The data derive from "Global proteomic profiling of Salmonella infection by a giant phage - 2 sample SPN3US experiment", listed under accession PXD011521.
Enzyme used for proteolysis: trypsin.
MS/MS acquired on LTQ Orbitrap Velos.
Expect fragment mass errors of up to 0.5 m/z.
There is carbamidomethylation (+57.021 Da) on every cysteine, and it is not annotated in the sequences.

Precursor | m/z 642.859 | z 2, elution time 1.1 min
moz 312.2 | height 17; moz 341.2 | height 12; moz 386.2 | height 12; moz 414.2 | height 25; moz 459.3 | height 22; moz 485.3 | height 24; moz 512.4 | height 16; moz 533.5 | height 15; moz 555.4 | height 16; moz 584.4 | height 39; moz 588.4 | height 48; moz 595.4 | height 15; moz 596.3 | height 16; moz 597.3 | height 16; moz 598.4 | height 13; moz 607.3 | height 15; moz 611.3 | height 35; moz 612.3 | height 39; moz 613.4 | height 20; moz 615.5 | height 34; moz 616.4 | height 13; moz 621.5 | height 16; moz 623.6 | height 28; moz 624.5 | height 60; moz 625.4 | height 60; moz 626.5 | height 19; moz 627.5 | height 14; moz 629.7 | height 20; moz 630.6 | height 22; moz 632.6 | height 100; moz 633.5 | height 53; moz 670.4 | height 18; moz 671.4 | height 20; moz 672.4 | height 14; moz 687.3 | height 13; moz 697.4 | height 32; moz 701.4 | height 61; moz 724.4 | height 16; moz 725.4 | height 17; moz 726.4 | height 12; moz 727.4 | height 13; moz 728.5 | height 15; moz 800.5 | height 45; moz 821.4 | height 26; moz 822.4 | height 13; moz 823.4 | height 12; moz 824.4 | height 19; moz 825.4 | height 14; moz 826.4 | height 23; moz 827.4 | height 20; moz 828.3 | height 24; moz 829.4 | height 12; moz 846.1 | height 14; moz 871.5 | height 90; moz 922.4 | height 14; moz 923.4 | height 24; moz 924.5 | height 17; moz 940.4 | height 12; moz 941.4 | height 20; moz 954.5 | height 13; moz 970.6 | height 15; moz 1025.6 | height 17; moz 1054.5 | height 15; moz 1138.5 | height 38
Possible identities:
1. AGADVAVLEQALK (firm)
Mods: none | Calculated mass: 1283.7085 Da | Explained intensity: 33% | Cleavages seen: 10 of 12 | Precursor neutral mass: 1283.703 Da
Assignments: a5+ at 386.2, b5+ at 414.2, y4+ at 459.3, b6+ at 485.3, b7+ at 584.4, y5+ at 588.4, y12++ at 607.3, b8+ at 697.4, y6+ at 701.4, y7+ at 800.5, b9+ at 826.4, y8+ at 871.5, b10+ at 954.5, y9+ at 970.6, b11+ at 1025.6, b12+ at 1138.5